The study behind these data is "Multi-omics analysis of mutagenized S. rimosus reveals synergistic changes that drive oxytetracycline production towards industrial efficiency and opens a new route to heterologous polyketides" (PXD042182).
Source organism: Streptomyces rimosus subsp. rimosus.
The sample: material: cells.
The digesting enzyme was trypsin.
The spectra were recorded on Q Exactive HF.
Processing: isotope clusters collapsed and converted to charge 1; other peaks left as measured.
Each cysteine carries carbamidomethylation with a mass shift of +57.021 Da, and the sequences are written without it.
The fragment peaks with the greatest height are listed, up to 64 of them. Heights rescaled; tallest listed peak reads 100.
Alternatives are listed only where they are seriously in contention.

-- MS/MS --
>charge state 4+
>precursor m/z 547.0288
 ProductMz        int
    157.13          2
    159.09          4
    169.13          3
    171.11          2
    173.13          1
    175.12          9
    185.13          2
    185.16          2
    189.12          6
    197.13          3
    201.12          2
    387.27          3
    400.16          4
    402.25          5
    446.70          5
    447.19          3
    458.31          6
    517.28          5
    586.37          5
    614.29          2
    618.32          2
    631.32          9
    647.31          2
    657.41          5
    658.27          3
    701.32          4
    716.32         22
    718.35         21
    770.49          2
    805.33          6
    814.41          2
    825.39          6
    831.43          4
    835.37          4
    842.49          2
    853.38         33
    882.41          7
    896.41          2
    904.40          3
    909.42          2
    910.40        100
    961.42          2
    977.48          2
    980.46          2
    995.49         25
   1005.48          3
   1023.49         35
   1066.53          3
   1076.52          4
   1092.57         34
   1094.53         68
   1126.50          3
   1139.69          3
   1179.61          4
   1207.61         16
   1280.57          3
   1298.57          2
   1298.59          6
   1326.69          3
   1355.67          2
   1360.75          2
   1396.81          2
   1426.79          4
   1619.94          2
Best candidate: RDETVDHGLALFLSNDNLR [99%]
Chemical formula: C93H149N29O32
Calculated monoisotopic mass: 2184.0923 Da
Mass error: -2.9 ppm
Intensity explained: 75%
Bond coverage: 12 of 18
Observed mass: 2184.086 Da
Order not shown by the fragments: R1-D6, N17-L18
Assignments: y1 at 175.12; y3 at 402.25; y4 at 517.28; y5 at 631.32; y6 at 718.35; y7 at 831.43; b6 at 716.32; b7 at 853.38; b8 at 910.40; b9 at 1023.49; b10 at 1094.53; b11 at 1207.61; y5-NH3 at 614.29; y6-NH3 at 701.32; y7-NH3 at 814.41; b7-H2O at 835.37; b8-H2O^2 at 446.70; b8-NH3^2 at 447.19; b9-H2O at 1005.48; b10-H2O at 1076.52; a7 at 825.39; a8 at 882.41; a9 at 995.49; a10 at 1066.53; a11 at 1179.61; LA-CO internal at 157.13; GL internal at 171.11; TV-CO internal at 173.13; LA internal at 185.13; TV internal at 201.12